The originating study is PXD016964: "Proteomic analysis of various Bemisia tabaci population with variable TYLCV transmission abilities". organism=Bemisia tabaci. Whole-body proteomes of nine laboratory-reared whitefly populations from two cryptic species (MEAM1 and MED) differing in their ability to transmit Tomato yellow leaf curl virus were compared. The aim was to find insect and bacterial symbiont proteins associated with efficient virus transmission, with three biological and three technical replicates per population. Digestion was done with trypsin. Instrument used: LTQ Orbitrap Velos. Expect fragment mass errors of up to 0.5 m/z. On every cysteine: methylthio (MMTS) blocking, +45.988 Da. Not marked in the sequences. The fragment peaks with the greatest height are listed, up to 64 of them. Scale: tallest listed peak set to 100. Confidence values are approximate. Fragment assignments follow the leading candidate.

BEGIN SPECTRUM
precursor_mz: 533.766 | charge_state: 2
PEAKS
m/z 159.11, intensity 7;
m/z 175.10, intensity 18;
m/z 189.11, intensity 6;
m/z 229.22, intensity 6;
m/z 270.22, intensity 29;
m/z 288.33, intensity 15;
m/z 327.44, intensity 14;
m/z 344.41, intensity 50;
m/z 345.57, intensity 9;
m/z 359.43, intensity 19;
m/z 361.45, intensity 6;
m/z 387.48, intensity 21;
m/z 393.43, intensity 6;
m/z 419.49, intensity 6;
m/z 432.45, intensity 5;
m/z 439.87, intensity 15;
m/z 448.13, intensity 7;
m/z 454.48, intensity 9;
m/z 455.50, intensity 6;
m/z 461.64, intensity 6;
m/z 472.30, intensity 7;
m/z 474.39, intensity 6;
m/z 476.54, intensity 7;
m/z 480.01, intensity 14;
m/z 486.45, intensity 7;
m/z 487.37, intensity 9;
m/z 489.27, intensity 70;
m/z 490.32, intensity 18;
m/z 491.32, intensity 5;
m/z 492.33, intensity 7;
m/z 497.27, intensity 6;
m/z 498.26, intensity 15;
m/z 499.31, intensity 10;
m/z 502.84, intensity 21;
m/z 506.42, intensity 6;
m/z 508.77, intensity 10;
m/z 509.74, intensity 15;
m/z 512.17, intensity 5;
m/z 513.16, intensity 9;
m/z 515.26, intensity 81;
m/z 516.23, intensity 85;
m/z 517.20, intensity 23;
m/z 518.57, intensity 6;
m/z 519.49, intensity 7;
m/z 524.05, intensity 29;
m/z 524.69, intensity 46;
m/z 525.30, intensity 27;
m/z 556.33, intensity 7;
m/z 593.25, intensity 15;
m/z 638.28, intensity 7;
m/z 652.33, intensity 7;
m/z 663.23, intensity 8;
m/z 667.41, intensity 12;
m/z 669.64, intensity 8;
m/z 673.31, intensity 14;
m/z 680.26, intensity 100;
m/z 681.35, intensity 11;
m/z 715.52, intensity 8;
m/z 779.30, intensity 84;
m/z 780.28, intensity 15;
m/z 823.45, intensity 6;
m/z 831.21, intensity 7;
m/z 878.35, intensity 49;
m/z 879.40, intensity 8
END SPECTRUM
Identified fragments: 189.11 -> b2, 439.87 -> y8²⁺, 492.33 -> y4, 524.69 -> precursor-H2O²⁺, 593.25 -> y5, 663.23 -> y6-NH3, 680.26 -> y6, 681.35 -> y6 isotope, 779.30 -> y7, 780.28 -> y7 isotope, 878.35 -> y8, 879.40 -> y8 isotope
Best candidate: TSVVSTDETK (prob. 0.99)
Chemical formula: C43H75N11O20
Bonds covered: 5 of 9
Species: Bemisia tabaci
Neutral mass: 1065.517 Da
Order not fixed by the main ion series: T1-S2, D7-K10